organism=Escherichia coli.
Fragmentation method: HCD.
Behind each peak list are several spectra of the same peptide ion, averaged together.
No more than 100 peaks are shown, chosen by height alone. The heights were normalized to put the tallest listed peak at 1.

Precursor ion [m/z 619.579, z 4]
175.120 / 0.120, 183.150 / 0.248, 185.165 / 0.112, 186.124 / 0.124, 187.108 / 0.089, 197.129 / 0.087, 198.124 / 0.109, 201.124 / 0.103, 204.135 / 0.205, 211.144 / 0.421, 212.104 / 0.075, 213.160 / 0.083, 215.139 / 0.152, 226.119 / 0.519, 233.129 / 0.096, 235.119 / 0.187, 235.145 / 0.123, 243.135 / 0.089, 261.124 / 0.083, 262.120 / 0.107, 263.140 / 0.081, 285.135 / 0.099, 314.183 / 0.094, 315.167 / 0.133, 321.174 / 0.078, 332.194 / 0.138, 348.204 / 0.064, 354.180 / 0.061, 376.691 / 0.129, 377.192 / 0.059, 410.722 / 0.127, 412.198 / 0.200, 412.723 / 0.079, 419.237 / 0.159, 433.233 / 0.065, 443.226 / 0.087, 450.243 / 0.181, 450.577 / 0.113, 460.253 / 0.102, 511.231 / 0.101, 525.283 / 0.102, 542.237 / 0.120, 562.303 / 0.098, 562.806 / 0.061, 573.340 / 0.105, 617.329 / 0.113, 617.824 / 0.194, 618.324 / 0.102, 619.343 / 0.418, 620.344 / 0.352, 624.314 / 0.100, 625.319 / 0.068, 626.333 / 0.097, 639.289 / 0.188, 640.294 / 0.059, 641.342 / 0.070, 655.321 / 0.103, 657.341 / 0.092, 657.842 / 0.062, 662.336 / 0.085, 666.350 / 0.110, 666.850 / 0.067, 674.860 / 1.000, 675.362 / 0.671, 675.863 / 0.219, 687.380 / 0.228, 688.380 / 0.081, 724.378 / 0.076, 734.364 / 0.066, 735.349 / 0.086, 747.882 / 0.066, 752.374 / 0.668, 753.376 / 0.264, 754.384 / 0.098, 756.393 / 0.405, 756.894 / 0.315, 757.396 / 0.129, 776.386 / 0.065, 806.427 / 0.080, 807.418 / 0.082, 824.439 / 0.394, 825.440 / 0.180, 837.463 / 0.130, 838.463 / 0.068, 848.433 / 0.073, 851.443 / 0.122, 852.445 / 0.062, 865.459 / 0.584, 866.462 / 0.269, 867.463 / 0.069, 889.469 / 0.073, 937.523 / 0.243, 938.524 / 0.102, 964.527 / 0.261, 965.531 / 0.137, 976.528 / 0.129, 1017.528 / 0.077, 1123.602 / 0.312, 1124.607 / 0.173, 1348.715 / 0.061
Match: LPHFEQLVYPQWLHNLQQGK
Certainty: high
Other contenders: none close
Modified residues: none
Calculated mass: 2474.2859 Da
Annotated peaks: 204.14 (y2), 332.19 (y3), 460.25 (y4), 573.34 (y5), 687.38 (y6), 824.44 (y7), 412.72 (y7²⁺), 937.52 (y8), 1123.60 (y9), 562.30 (y9²⁺), 626.33 (y10²⁺), 1348.72 (y11), 674.86 (y11²⁺), 450.24 (y11³⁺), 756.39 (y12²⁺), 211.14 (b2), 348.20 (b3), 624.31 (b5), 752.37 (b6), 376.69 (b6²⁺), 865.46 (b7), 433.23 (b7²⁺), 964.53 (b8), 186.12 (y2-H2O), 187.11 (y2-NH3), 314.18 (y3-H2O), 315.17 (y3-NH3), 443.23 (y4-NH3), 807.42 (y7-NH3), 617.82 (y10-NH3²⁺), 666.35 (y11-NH3²⁺), 747.88 (y12-NH3²⁺), 734.36 (b6-H2O), 735.35 (b6-NH3), 848.43 (b7-NH3), 183.15 (a2), 724.38 (a6), 837.46 (a7), 185.17 (internal-LV-CO), 198.12 (internal-PQ-CO), 213.16 (internal-LV), 226.12 (internal-PQ), 233.13 (internal-YP-CO), 235.12 (internal-PH), 235.15 (internal-VY-CO), 261.12 (internal-YP), 263.14 (internal-VY), 285.14 (internal-HF), 412.20 (internal-PQW), 511.23 (internal-PHFE), 525.28 (internal-PQWL), 542.24 (internal-HFEQ), 639.29 (internal-PHFEQ), 662.34 (internal-PQWLH), 776.39 (internal-PQWLHN), 377.19 (b6²⁺ isotope), 450.58 (y11³⁺ isotope), 562.81 (y9²⁺ isotope), 618.32 (y10-NH3²⁺ isotope), 625.32 (b5 isotope), 640.29 (internal-PHFEQ isotope), 666.85 (y11-NH3²⁺ isotope), 675.36 (y11²⁺ isotope), 675.86 (y11²⁺ 2nd isotope), 688.38 (y6 isotope), 753.38 (b6 isotope), 754.38 (b6 2nd isotope), 756.89 (y12²⁺ isotope), 757.40 (y12²⁺ 2nd isotope), 825.44 (y7 isotope), 838.46 (a7 isotope), 866.46 (b7 isotope), 867.46 (b7 2nd isotope), 938.52 (y8 isotope), 965.53 (b8 isotope), 1124.61 (y9 isotope)